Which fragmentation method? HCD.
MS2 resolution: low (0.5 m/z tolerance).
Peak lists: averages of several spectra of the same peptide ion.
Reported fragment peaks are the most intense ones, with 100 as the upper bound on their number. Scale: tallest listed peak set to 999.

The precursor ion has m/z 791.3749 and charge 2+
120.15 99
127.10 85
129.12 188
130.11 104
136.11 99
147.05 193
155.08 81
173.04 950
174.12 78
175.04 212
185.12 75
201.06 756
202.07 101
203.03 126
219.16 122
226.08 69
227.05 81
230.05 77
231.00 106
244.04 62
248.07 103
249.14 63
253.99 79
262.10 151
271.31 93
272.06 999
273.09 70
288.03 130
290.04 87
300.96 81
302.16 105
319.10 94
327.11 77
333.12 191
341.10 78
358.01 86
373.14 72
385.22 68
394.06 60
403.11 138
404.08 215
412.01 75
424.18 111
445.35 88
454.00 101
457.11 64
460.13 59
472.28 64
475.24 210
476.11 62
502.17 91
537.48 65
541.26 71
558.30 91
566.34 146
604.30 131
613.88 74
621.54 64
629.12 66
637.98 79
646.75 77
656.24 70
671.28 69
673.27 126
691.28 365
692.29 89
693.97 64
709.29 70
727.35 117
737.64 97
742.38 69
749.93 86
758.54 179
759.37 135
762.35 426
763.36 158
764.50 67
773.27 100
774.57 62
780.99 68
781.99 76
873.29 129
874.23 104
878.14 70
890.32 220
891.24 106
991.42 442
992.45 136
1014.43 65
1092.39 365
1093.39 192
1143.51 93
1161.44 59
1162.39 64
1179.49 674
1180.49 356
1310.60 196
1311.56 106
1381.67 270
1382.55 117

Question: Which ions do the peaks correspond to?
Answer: y1 +K 147.05, y2 +D 262.10, y3 +A 333.12, y4 +A 404.08, y5 +A 475.24, y6 +E 604.30, y7 +S 691.28, y8 +A 762.35, y9 +Q 890.32, y10 +T 991.42, y11 +T 1092.39, y12 +S 1179.49, y13 +M 1310.60, y14 +A 1381.67, b2 +SI 201.06, b3 +A 272.06, b4 +M 403.11, b7 +STT 692.29, y1-H2O 129.12, y5-H2O 457.11, y7-H2O 673.27, y12-NH3 1162.39, y13-H2O²⁺ 646.75, b3-H2O 253.99, b4-H2O 385.22, b5-H2O 472.28, a2 173.04, y9-NH3 or b9-H2O 873.29, y5 13C 476.11, y8 13C 763.36, y9 13C 891.24, y10 13C 992.45, y11 13C 1093.39, y12 13C 1180.49, y13 13C 1311.56, y14 13C 1382.55

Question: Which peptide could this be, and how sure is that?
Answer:
1. SIAMSTTQASEAAADK (very high)

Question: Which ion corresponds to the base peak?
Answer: mz=272.06; ion=b3; description=the first 3 residues (SIA), charge 1+

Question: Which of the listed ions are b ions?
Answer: b2, b3, b4 and b7.